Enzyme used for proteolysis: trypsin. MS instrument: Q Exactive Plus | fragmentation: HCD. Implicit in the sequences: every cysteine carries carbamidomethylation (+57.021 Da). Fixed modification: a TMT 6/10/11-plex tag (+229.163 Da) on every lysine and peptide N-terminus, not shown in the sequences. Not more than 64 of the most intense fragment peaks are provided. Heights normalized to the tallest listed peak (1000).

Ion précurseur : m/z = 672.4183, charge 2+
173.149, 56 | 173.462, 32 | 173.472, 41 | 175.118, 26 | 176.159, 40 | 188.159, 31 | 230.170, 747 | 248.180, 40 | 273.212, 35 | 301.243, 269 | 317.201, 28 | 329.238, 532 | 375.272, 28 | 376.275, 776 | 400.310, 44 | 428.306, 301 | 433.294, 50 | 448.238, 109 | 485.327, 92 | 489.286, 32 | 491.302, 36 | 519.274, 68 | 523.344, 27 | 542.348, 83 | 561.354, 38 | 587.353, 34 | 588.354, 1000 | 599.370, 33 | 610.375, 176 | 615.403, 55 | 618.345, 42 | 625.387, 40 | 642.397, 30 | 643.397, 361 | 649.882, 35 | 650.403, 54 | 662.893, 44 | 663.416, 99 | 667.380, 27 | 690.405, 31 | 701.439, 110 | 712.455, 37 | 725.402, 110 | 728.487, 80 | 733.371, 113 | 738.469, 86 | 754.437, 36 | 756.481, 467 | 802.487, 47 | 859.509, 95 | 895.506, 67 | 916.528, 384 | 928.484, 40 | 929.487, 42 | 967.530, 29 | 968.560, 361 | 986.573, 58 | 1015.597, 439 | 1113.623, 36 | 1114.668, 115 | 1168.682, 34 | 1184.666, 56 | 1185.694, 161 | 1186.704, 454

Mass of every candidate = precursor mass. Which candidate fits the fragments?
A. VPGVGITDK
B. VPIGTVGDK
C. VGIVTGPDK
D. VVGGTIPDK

(D)
Matched b and y ion counts: 5 for A, 5 for B, 7 for C and 15 for D.

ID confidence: near certain
Peak labels: [(230.170, "intact tag"), (301.243, "a_1"), (329.238, "b_1"), (376.275, "y_1"), (400.310, "a_2"), (428.306, "b_2"), (485.327, "b_3"), (491.302, "y_2"), (542.348, "b_4"), (588.354, "y_3"), (615.403, "a_5"), (625.387, "b_5-18"), (643.397, "b_5"), (663.416, "precursor-18^2+"), (701.439, "y_4"), (728.487, "a_6"), (738.469, "b_6-18"), (756.481, "b_6"), (802.487, "y_5"), (859.509, "y_6"), (916.528, "y_7"), (968.560, "b_8"), (1015.597, "y_8")]